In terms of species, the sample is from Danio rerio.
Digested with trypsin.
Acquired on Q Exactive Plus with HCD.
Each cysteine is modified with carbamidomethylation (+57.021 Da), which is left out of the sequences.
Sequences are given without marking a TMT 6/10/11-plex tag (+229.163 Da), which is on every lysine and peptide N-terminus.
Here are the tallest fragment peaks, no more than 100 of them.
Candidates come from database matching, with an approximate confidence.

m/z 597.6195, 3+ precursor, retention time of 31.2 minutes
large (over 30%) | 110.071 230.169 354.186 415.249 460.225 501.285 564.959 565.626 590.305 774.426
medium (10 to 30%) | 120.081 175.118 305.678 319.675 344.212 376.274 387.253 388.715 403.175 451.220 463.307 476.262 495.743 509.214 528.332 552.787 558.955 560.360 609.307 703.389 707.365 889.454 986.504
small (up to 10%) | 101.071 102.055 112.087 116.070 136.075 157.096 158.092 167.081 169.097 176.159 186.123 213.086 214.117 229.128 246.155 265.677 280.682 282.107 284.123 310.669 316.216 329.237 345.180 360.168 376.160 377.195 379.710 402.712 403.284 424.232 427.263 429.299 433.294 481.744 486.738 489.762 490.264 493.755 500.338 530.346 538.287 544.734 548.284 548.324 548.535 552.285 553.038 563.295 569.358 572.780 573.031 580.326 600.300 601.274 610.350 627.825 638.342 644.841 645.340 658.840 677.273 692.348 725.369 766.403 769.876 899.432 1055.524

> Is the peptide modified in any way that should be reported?
Yes. To be listed: phosphorylation on S5.

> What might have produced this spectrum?
VGDHS[Phospho]PDALNVMAR
Estimated confidence: 0.99

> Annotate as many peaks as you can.
110.071 = immonium H, 112.087 = immonium R-NH3, 158.092 = y1-NH3, 175.118 = y1, 186.123 = int(NV-CO), 213.086 = int(PD), 214.117 = int(NV), 229.128 = y2-NH3, 230.169 = tag ion, 246.155 = y2, 284.123 = int(PDA), 310.669 = b4-H2O²⁺, 319.675 = b4²⁺, 329.237 = b1, 354.186 = b5-H3PO4²⁺, 360.168 = y3-NH3, 377.195 = y3, 402.712 = b6-H3PO4²⁺, 403.175 = b5²⁺, 460.225 = b7-H3PO4²⁺, 476.262 = y4, 493.755 = y9²⁺, 495.743 = b8-H3PO4²⁺, 501.285 = b3, 509.214 = b7²⁺, 544.734 = b8²⁺, 552.285 = b9-H3PO4²⁺, 564.959 = parent-H3PO4³⁺, 590.305 = y5, 601.274 = b9²⁺, 609.307 = b10-H3PO4²⁺, 610.350 = a4, 638.342 = b4, 658.840 = b11-H3PO4²⁺, 703.389 = y6, 707.365 = b5-H3PO4, 774.426 = y7, 889.454 = y8, 986.504 = y9, 1055.524 = y10-H3PO4